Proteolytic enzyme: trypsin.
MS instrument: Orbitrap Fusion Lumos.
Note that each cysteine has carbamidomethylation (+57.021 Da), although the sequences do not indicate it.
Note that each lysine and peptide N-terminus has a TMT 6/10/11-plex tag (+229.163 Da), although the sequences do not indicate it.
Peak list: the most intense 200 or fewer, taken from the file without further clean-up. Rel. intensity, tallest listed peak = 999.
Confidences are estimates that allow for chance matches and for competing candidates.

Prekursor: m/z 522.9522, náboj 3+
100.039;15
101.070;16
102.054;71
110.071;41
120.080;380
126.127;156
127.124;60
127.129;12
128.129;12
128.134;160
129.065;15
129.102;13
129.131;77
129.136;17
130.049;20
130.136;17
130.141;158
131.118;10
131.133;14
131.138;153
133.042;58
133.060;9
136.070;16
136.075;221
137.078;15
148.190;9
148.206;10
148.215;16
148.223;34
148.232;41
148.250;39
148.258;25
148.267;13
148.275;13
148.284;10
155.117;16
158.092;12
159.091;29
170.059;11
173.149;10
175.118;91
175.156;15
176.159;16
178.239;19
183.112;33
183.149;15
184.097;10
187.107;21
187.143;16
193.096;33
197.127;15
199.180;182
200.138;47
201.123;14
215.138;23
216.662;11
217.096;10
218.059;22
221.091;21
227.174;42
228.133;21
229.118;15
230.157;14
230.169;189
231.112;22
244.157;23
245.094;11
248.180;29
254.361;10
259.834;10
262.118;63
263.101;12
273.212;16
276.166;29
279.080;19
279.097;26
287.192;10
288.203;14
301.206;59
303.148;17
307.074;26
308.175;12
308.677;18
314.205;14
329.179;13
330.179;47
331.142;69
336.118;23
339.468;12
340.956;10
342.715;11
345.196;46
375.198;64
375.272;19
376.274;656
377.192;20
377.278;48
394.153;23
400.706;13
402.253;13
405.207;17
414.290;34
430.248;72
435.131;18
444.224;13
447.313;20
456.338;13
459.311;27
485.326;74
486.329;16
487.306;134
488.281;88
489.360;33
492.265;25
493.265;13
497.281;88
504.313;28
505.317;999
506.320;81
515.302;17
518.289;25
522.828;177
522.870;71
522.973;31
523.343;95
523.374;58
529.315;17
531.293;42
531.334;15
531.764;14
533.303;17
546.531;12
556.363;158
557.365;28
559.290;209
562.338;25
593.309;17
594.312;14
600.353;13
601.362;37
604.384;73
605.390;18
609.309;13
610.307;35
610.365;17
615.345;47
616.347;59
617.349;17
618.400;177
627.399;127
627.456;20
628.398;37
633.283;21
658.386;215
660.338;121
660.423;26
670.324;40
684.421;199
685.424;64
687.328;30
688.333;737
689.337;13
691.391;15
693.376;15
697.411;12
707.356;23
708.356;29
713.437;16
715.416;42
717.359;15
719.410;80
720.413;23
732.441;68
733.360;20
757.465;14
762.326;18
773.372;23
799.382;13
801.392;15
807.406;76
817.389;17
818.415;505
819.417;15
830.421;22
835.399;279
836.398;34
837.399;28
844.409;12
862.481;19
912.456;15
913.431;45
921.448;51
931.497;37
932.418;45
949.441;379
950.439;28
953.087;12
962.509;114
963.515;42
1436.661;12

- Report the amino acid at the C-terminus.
  Lysine, written K.

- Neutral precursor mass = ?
  1565.835 Da, which is the difference m/z − 1.00728 multiplied by 3.

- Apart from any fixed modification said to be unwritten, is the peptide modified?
  No, none.

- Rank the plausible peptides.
  AEEEFNIEK (confident, 99%)

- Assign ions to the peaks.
  505.317 y2, 688.333 b4, 376.274 y1, 120.080 Imm-F, 949.441 b6, 835.399 b5, 559.290 b3, 230.169 tag ion, 618.400 y3, 128.134 reporter, 130.141 reporter, 126.127 reporter, 131.138 reporter, 487.306 y2-H2O, 660.338 a4, 506.320 y2 isotope, 129.131 reporter, 807.406 a5, 430.248 b2, 102.054 Imm-E, 732.441 y4, 262.118 int(FN), 127.124 reporter, 301.206 b1, 921.448 a6, 377.278 y1 isotope, 200.138 int(NI-CO), 932.418 b6-NH3, 531.293 a3, 715.416 y4-NH3, 670.324 b4-H2O, 836.398 b5 isotope, 837.399 b5 2nd isotope, 950.439 b6 isotope, 244.157 y2-H2O^2+, 228.133 int(NI), 862.481 y5-NH3, 817.389 b5-H2O, 129.136 reporter, 130.136 reporter, 273.212 a1, 131.133 reporter, 689.337 b4 isotope, 402.253 a2, 128.129 reporter, 127.129 reporter

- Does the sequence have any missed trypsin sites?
  No missed sites.